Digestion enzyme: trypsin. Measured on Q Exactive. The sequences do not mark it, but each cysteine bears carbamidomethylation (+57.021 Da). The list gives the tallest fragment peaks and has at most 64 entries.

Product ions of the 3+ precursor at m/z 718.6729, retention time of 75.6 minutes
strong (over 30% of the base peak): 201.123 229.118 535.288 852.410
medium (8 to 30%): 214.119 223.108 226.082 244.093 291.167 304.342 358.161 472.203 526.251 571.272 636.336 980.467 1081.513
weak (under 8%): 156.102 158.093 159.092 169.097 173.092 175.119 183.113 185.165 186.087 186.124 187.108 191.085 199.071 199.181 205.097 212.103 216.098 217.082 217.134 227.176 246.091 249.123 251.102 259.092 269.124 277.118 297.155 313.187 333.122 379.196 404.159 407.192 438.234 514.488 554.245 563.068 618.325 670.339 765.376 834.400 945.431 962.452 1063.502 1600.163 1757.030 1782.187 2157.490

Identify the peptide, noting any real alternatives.
DLENVVSMNATQSETPFGSK
Probability correct: 99%
Could also be: none in contention

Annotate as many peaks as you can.
ion	m/z
NA-CO internal	158.093
VS-H2O internal	169.097
AT internal	173.092
NA internal	186.087
NV-CO internal	186.124
VS internal	187.108
SE-H2O internal	199.071
a2	201.123
FG internal	205.097
NV internal	214.119
QS internal	216.098
SE internal	217.082
EN-H2O internal	226.082
b2	229.118
EN internal	244.093
MN internal	246.091
y3	291.167
NVV internal	313.187
SMN internal	333.122
b3	358.161
SMNA internal	404.159
y4	438.234
b4	472.203
y5	535.288
b5-NH3	554.245
b5	571.272
y6-H2O	618.325
y6	636.336
b6	670.339
y7	765.376
y8-H2O	834.400
y8	852.410
y9-H2O	962.452
y9	980.467
y10-H2O	1063.502
y10	1081.513

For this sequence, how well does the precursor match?
Calculated m/z 718.6722 implies an error of +1.0 ppm.